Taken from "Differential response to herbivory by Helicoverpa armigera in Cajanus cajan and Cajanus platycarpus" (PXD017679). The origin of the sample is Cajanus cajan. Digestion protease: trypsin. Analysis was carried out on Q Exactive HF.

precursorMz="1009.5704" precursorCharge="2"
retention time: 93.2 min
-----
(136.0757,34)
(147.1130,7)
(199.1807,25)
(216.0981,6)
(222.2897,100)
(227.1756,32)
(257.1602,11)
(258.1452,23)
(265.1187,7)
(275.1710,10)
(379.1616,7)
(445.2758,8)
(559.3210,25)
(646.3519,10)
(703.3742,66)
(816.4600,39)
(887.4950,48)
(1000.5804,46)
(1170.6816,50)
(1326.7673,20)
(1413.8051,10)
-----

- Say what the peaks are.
  Imm-Y = 136.08, y1 = 147.11, a2 = 199.18, int TN = 216.10, b2 = 227.18, y2-H2O = 257.16, y2-NH3 = 258.15, int YT = 265.12, y2 = 275.17, int YTN = 379.16, y4 = 445.28, y5 = 559.32, y6 = 646.35, y7 = 703.37, y8 = 816.46, y9 = 887.50, y10 = 1000.58, y12 = 1170.68, y14 = 1326.77, y15 = 1413.81

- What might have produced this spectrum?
  LLYTNSGVGILALGSNGIQK [confident]

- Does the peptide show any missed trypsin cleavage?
  Missed sites: 0.

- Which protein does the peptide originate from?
  Vegetative incompatibility protein HET-E-1 (KK1_007057, A0A151U4Y0), residues 770 to 789.

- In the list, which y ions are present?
  y1, y2, y4, y5, y6, y7, y8, y9, y10, y12, y14 and y15.

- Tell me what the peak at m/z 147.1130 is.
  m/z 147.1130 is due to y1, that is, the last residue (K), charge 1+.